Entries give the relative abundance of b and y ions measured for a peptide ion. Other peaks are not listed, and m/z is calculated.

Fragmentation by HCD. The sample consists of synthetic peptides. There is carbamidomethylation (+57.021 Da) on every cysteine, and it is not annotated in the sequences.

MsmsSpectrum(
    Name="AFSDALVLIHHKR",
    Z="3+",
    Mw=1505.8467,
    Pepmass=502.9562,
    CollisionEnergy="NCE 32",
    peak_list=[(175.119,14,"y1+"),(219.113,26,"b2+"),(289.169,7,"y4++"),(303.214,8,"y2+"),(306.145,3,"b3+"),(345.712,3,"y5++"),(402.254,13,"y6++"),(421.172,2,"b4+"),(440.273,21,"y3+"),(451.788,22,"y7++"),(508.330,24,"y8++"),(543.848,26,"y9++"),(577.332,50,"y4+"),(601.362,21,"y10++"),(644.878,100,"y11++"),(690.416,41,"y5+"),(718.412,10,"y12++"),(803.500,62,"y6+"),(902.568,38,"y7+"),(1015.652,6,"y8+"),(1086.689,3,"y9+")]
)

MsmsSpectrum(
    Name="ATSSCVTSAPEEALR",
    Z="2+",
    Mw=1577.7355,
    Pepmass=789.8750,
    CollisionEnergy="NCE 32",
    peak_list=[(173.092,11,"b2+"),(175.119,9,"y1+"),(288.203,3,"y2+"),(359.240,9,"y3+"),(488.283,9,"y4+"),(507.187,4,"b5+"),(606.255,3,"b6+"),(617.325,2,"y5+"),(707.303,1,"b7+"),(714.378,72,"y6+"),(785.415,31,"y7+"),(872.447,48,"y8+"),(973.495,100,"y9+"),(1072.563,33,"y10+"),(1232.594,14,"y11+"),(1319.626,6,"y12+"),(1406.658,5,"y13+")]
)

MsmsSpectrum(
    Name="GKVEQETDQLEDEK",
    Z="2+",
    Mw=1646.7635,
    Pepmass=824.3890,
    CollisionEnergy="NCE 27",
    peak_list=[(186.124,100,"b2+"),(276.155,100,"y2+"),(285.192,67,"b3+"),(391.182,67,"y3+"),(414.235,67,"b4+"),(520.225,33,"y4+"),(761.368,33,"y6+"),(876.395,33,"y7+"),(887.411,67,"b8+"),(977.442,67,"y8+"),(1106.485,67,"y9+"),(1234.543,67,"y10+"),(1363.586,100,"y11+"),(1372.623,67,"b12+"),(1462.654,33,"y12+")]
)

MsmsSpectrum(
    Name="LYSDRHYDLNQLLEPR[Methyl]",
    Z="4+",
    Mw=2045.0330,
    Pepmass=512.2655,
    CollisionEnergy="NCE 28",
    peak_list=[(143.597,1,"y2++"),(189.135,12,"y1+"),(264.661,1,"y4++"),(277.155,2,"b2+"),(286.187,77,"y2+"),(415.230,34,"y3+"),(426.535,8,"b10+++"),(469.221,2,"b11+++"),(525.736,20,"b8++"),(528.314,100,"y4+"),(582.278,18,"b9++"),(637.841,7,"y10++"),(639.299,65,"b10++"),(641.398,13,"y5+"),(703.328,79,"b11++"),(759.870,9,"b12++"),(772.374,5,"b6+"),(935.437,4,"b7+"),(1050.464,5,"b8+"),(1277.591,3,"b10+")]
)

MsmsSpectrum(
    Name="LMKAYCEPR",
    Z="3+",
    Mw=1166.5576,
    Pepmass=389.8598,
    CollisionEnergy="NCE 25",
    peak_list=[(136.589,1,"y2++"),(175.119,7,"y1+"),(245.132,4,"b2+"),(272.172,68,"y2+"),(281.126,3,"y4++"),(362.658,1,"y5++"),(384.183,3,"b6++"),(401.214,12,"y3+"),(444.264,3,"b4+"),(462.224,76,"y7++"),(527.744,100,"y8++"),(561.245,25,"y4+"),(607.327,2,"b5+"),(724.308,31,"y5+"),(767.358,2,"b6+"),(795.345,88,"y6+"),(923.440,7,"y7+")]
)

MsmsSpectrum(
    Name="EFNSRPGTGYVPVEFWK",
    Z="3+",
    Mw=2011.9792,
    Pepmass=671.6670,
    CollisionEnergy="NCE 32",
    peak_list=[(147.113,10,"y1+"),(277.118,7,"b2+"),(333.192,20,"y2+"),(403.216,49,"y6++"),(452.750,2,"y7++"),(473.723,1,"b9++"),(480.261,19,"y3+"),(555.254,3,"b10++"),(609.303,20,"y4+"),(634.294,4,"b5+"),(708.372,13,"y5+"),(768.404,2,"y13++"),(805.424,100,"y6+"),(811.920,6,"y14++"),(868.941,18,"y15++"),(889.416,3,"b8+"),(904.493,8,"y7+"),(942.476,1,"y16++"),(946.438,12,"b9+"),(1109.501,14,"b10+"),(1208.569,4,"b11+"),(1404.691,2,"b13+")]
)

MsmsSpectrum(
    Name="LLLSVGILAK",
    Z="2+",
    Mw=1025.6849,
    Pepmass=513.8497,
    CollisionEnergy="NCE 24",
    peak_list=[(147.113,2,"y1+"),(218.150,3,"y2+"),(227.175,64,"b2+"),(331.234,3,"y3+"),(340.259,9,"b3+"),(400.766,7,"y8++"),(427.292,5,"b4+"),(444.318,1,"y4+"),(457.308,2,"y9++"),(501.340,28,"y5+"),(526.360,3,"b5+"),(600.408,18,"y6+"),(687.440,49,"y7+"),(800.524,100,"y8+"),(913.608,10,"y9+")]
)

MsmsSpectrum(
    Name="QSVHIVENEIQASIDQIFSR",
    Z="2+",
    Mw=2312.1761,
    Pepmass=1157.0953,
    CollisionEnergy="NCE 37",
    peak_list=[(175.119,32,"y1+"),(216.098,17,"b2+"),(262.151,10,"y2+"),(315.166,19,"b3+"),(409.219,12,"y3+"),(452.225,46,"b4+"),(522.303,11,"y4+"),(565.309,30,"b5+"),(650.362,100,"y5+"),(965.505,13,"y8+"),(1036.542,22,"y9+"),(1164.601,30,"y10+"),(1277.685,32,"y11+"),(1406.727,13,"y12+"),(1520.770,30,"y13+"),(1649.813,33,"y14+"),(1748.881,48,"y15+"),(1861.965,15,"y16+")]
)

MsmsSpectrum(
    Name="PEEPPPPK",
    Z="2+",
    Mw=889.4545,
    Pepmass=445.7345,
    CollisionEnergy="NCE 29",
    peak_list=[(147.113,21,"y1+"),(227.103,63,"b2+"),(244.166,49,"y2+"),(268.166,4,"y5++"),(341.218,53,"y3+"),(356.145,41,"b3+"),(438.271,46,"y4+"),(453.198,43,"b4+"),(535.324,100,"y5+"),(550.251,42,"b5+"),(647.304,11,"b6+"),(664.366,28,"y6+"),(793.409,36,"y7+")]
)

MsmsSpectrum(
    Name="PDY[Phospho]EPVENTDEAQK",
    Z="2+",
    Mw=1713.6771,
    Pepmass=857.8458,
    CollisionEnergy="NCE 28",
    peak_list=[(147.113,7,"y1+"),(213.087,13,"b2+"),(275.171,6,"y2+"),(346.208,12,"y3+"),(456.117,33,"b3+"),(475.251,13,"y4+"),(565.770,5,"y10++"),(585.159,100,"b4+"),(590.278,7,"y5+"),(682.212,9,"b5+"),(691.326,10,"y6+"),(781.280,21,"b6+"),(805.369,22,"y7+"),(910.323,14,"b7+"),(934.411,32,"y8+"),(1024.366,6,"b8+"),(1033.480,7,"y9+"),(1130.532,88,"y10+"),(1240.441,6,"b10+"),(1259.575,8,"y11+"),(1369.483,2,"b11+"),(1440.520,6,"b12+"),(1502.605,4,"y12+"),(1568.579,2,"b13+"),(1617.632,2,"y13+")]
)

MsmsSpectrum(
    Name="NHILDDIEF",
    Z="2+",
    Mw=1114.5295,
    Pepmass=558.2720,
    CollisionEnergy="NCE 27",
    peak_list=[(166.086,100,"y1+"),(252.109,14,"b2+"),(295.129,8,"y2+"),(354.669,5,"b6++"),(365.193,20,"b3+"),(411.211,2,"b7++"),(478.277,10,"b4+"),(593.304,7,"b5+"),(708.331,84,"b6+"),(821.415,66,"b7+"),(950.458,61,"b8+")]
)

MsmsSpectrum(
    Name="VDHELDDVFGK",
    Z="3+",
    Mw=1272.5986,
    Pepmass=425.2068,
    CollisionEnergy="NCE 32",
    peak_list=[(147.113,37,"y1+"),(176.105,2,"y3++"),(204.134,80,"y2+"),(215.103,5,"b2+"),(225.639,2,"y4++"),(351.203,100,"y3+"),(352.162,27,"b3+"),(355.161,5,"b6++"),(397.208,4,"y7++"),(412.675,4,"b7++"),(450.271,18,"y4+"),(481.204,33,"b4+"),(530.259,4,"y9++"),(565.298,16,"y5+"),(587.772,6,"y10++"),(594.288,14,"b5+"),(680.325,10,"y6+"),(709.315,12,"b6+"),(793.409,4,"y7+"),(824.342,42,"b7+"),(922.452,5,"y8+")]
)

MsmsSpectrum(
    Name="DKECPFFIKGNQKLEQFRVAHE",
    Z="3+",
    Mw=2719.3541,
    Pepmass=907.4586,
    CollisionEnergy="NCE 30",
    peak_list=[(244.129,30,"b2+"),(285.119,23,"y2+"),(356.156,10,"y3+"),(373.172,40,"b3+"),(533.202,33,"b4+"),(611.326,13,"y5+"),(628.841,7,"y10++"),(692.870,3,"y11++"),(749.892,3,"y12++"),(758.394,13,"y6+"),(778.402,23,"y13++"),(796.898,10,"b13++"),(842.450,33,"y14++"),(853.440,10,"b14++"),(886.453,87,"y7+"),(898.992,27,"y15++"),(917.961,7,"b15++"),(924.392,7,"b7+"),(972.526,17,"y16++"),(1015.496,30,"y8+"),(1037.476,7,"b8+"),(1046.060,10,"y17++"),(1094.587,100,"y18++"),(1128.580,27,"y9+"),(1174.602,43,"y19++"),(1218.628,10,"b20++"),(1239.123,20,"y20++"),(1256.675,10,"y10+")]
)

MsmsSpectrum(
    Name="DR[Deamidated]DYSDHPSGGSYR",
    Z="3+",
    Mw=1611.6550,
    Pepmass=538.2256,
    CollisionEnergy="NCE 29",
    peak_list=[(175.119,1,"y1+"),(273.119,2,"b2+"),(362.175,8,"y7++"),(388.146,1,"b3+"),(430.704,10,"y8++"),(488.218,6,"y9++"),(531.734,30,"y10++"),(539.257,3,"y5+"),(613.265,40,"y11++"),(626.289,5,"y6+"),(670.779,100,"y12++"),(723.342,32,"y7+"),(860.401,2,"y8+")]
)